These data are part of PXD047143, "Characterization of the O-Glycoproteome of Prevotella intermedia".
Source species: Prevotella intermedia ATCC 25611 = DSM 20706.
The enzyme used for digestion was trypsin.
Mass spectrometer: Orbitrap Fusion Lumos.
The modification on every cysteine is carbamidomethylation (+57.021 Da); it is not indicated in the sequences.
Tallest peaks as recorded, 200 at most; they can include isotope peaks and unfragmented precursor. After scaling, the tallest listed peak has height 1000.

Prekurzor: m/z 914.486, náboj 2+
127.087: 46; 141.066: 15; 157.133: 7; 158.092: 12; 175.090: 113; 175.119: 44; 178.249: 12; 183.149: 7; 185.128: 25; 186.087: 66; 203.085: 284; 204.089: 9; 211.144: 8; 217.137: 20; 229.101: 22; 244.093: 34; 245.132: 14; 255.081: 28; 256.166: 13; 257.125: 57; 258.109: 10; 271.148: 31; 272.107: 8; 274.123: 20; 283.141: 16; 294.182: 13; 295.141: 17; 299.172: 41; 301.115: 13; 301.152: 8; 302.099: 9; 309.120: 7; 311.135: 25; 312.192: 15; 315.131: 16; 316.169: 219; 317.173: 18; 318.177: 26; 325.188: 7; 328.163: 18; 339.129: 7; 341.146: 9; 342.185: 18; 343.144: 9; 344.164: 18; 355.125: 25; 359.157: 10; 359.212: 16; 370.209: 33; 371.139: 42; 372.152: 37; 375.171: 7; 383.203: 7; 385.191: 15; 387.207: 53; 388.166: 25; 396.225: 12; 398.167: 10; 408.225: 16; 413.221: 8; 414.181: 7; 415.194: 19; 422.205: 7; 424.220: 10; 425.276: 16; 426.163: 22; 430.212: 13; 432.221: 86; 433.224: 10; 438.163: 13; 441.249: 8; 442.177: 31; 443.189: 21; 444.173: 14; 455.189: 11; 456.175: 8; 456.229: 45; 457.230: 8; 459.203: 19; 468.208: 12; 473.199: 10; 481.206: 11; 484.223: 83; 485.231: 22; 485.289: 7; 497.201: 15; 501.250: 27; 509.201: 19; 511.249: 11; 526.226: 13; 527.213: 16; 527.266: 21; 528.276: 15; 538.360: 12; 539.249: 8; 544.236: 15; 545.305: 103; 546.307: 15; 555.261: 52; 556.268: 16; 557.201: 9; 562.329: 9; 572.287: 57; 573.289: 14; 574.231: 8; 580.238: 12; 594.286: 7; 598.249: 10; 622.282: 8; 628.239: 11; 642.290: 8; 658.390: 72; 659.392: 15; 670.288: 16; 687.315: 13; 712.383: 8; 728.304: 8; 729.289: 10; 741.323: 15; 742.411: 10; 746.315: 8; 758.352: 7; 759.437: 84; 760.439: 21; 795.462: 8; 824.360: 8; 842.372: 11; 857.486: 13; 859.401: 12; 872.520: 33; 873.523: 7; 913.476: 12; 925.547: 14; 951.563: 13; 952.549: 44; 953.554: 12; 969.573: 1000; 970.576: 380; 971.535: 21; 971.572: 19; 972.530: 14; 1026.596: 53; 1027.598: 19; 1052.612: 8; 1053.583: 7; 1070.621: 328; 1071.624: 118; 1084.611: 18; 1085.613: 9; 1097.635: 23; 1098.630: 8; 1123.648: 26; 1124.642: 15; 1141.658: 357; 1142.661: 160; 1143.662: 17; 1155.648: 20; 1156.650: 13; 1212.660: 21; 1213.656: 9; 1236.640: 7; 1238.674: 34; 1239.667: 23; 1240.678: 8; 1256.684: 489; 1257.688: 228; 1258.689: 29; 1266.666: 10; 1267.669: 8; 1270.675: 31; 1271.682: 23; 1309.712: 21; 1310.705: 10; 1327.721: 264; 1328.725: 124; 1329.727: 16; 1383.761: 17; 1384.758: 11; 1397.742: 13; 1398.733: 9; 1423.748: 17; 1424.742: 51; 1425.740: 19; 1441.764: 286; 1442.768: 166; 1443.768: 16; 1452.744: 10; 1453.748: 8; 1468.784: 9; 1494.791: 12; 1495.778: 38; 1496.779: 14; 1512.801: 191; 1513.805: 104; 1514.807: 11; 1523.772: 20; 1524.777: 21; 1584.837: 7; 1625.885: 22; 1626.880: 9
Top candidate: AMIANADATPLTLLNE[Methyl]R, 0.90
Modifications: methylation on E16 | Chemical formula: C78H134N22O26S | Theoretical neutral mass: 1826.9560 Da | Backbone bonds with an ion: 15 of 16 | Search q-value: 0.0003 | Observed mass: 1826.957 Da
Peaks accounted for:
157.133: internal IA-CO
158.092: y1-NH3
175.090: a2
175.119: y1
183.149: internal PL-CO
185.128: internal IA
186.087: internal AN
203.085: b2
204.089: b2 13C
211.144: internal PL
217.137: internal MI-CO
245.132: internal MI
257.125: internal ANA
258.109: internal NE[Methyl]
294.182: internal TPL-H2O
299.172: internal IAN
301.115: internal NAD
301.152: y2-NH3
312.192: internal TPL
316.169: b3
317.173: b3 13C
318.177: y2
359.157: internal ADAT
359.212: a4
370.209: internal IANA
372.152: internal ANAD
387.207: b4
415.194: y3-NH3
425.276: internal PLTL
430.212: internal MIAN
432.221: y3
433.224: y3 13C
484.223: b5-NH3
485.231: b5-NH3 13C
485.289: y8^2+
501.250: b5
538.360: internal PLTLL
545.305: y4
546.307: y4 13C
555.261: b6-NH3
556.268: b6-NH3 13C
562.329: y10-H2O^2+
572.287: b6
573.289: b6 13C
658.390: y5
659.392: y5 13C
670.288: b7-NH3
687.315: b7
712.383: y13-H2O^2+
741.323: b8-NH3
742.411: y6-NH3
758.352: b8
759.437: y6
760.439: y6 13C
842.372: b9-NH3
859.401: b9
872.520: y7
873.523: y7 13C
951.563: y8-H2O
952.549: y8-NH3
953.554: y8-NH3 13C
969.573: y8
970.576: y8 13C
971.572: y8 13C2
1052.612: y9-H2O
1070.621: y9
1071.624: y9 13C
1123.648: y10-H2O
1124.642: y10-H2O 13C
1141.658: y10
1142.661: y10 13C
1143.662: y10 13C2
1238.674: y11-H2O
1239.667: y11-H2O 13C
1240.678: y11-H2O 13C2
1256.684: y11
1257.688: y11 13C
1258.689: y11 13C2
1309.712: y12-H2O
1310.705: y12-H2O 13C
1327.721: y12
1328.725: y12 13C
1329.727: y12 13C2
1423.748: y13-H2O
1424.742: y13-NH3
1425.740: y13-NH3 13C
1441.764: y13
1442.768: y13 13C
1443.768: y13 13C2
1494.791: y14-H2O
1495.778: y14-NH3
1496.779: y14-NH3 13C
1512.801: y14
1513.805: y14 13C
1514.807: y14 13C2
1625.885: y15
1626.880: y15 13C